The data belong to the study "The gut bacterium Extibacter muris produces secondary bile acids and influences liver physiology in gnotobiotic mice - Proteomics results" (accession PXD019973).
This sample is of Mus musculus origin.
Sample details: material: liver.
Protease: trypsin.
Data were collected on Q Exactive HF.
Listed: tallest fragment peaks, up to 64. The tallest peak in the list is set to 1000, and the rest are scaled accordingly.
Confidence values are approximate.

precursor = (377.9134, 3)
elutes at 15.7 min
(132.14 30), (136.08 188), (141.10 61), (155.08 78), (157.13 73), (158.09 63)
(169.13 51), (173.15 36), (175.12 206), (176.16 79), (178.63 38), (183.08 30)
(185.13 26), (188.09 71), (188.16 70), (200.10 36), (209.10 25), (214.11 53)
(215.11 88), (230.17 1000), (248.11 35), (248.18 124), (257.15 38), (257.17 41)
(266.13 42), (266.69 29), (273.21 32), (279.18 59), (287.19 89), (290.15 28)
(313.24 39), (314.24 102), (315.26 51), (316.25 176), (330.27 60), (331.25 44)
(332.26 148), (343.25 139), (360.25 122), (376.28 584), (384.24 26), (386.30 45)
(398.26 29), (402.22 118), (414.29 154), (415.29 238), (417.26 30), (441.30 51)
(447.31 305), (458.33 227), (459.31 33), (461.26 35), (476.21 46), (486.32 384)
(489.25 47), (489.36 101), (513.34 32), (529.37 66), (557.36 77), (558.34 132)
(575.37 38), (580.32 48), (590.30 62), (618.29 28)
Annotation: 376.28 is y(1), 447.31 is y(2), 575.37 is y(3), 415.29 is b(2), 486.32 is b(3), 557.36 is b(4), 279.18 is b(4)^2+, 558.34 is y(3)-17, 398.26 is b(2)-17, 330.27 is a(1), 458.33 is a(3), 529.37 is a(4), 200.10 is internal GAA, 230.17 is whole tag
Likeliest peptide: K[TMT6plex]GAAQAK[TMT6plex]
Chance of being right: 0.70